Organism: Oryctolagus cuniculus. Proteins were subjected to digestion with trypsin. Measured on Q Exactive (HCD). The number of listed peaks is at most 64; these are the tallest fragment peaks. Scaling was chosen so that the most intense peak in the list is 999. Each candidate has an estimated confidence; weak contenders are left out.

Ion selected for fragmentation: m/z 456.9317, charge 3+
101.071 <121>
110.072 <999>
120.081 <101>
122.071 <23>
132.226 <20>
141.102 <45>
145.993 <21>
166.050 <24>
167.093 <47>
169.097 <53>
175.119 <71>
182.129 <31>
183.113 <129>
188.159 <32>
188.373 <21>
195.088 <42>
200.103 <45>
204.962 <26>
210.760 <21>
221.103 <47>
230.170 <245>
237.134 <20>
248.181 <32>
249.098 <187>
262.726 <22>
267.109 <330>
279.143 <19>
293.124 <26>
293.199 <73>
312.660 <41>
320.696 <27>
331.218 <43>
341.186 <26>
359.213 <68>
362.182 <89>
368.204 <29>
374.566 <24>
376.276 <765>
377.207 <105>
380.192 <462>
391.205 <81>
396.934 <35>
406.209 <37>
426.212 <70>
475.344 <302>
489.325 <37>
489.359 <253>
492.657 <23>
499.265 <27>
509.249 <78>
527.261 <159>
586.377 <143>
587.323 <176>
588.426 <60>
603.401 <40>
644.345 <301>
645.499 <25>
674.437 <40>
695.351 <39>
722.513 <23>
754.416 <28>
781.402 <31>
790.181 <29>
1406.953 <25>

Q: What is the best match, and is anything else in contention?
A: EHLFPAAQVK(+229.16) (very strong)

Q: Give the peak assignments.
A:
m/z 101.07: immonium Q
m/z 110.07: immonium H
m/z 120.08: immonium F
m/z 141.10: internal PA-CO
m/z 169.10: internal PA
m/z 200.10: internal AQ
m/z 230.17: tag ion
m/z 249.10: b2-H2O
m/z 267.11: b2
m/z 312.66: b5²⁺
m/z 362.18: b3-H2O
m/z 376.28: y1
m/z 380.19: b3
m/z 475.34: y2
m/z 499.27: a4
m/z 509.25: b4-H2O
m/z 527.26: b4
m/z 586.38: y3-NH3
m/z 603.40: y3
m/z 674.44: y4
m/z 695.35: b6

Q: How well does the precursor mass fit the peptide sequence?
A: Calculated m/z: 456.9328; error: -2.3 ppm.

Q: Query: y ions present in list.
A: y1, y2, y3 and y4.

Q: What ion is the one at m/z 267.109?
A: It is b2 at m/z 267.109: the first 2 residues (EH), charge 1+.